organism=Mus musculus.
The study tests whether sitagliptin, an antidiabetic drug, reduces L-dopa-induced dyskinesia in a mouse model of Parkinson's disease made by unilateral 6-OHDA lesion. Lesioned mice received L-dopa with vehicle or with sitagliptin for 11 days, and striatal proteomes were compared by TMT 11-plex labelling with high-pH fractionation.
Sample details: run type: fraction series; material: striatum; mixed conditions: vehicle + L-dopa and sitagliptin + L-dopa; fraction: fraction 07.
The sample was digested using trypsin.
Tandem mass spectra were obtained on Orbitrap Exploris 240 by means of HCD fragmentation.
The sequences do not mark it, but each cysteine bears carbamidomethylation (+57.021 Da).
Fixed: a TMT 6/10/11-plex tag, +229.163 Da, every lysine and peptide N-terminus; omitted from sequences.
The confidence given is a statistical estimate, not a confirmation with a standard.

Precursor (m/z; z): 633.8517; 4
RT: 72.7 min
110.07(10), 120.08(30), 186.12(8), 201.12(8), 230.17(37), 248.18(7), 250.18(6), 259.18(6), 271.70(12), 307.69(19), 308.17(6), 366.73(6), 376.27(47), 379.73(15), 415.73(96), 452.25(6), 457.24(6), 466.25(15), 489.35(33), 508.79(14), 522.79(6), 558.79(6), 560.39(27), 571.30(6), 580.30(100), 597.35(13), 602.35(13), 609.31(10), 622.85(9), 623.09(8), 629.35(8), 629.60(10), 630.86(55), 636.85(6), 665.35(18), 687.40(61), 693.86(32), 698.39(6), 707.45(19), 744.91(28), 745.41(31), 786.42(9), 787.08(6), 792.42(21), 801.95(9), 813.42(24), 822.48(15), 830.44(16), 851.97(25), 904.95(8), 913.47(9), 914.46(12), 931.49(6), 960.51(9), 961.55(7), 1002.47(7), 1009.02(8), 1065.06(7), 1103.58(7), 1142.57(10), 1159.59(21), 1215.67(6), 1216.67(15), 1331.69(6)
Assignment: LRDTDTLDLGGPARDFALK - confident, 99%
Chemical formula: C106[13C]8H188N28[15N]2O34
Precursor mass error: -13.3 ppm
Intensity explained: 79%
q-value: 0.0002
Neutral mass: 2531.378 Da
Fragment annotation:
y1+	376.27
y2+	489.35
y3+	560.39
y4+	707.45
y5+	822.48
y9++	602.35
y10++	630.86
y11++	687.40
y12++	744.91
y14++	851.97
b2++	250.18
b3++	307.69
b5+	830.44
b5++	415.73
b6+	931.49
b6++	466.25
b7++	522.79
b8+	1159.59
b8++	580.30
b9++	636.85
b10++	665.35
b11++	693.86
b15++	913.47
b15+++	609.31
y6-NH3+	961.55
b3-NH3+	597.35
b4-NH3+	698.39
b5-NH3+	813.42
b6-NH3+	914.46
b6-H2O++	457.24
b8-NH3+	1142.57
b8-H2O++	571.30
b15-NH3++	904.95
p-H2O++++	629.35
p-NH3++++	629.60
imm(F)	120.08
whole tag	230.17
y12++ isotope	745.41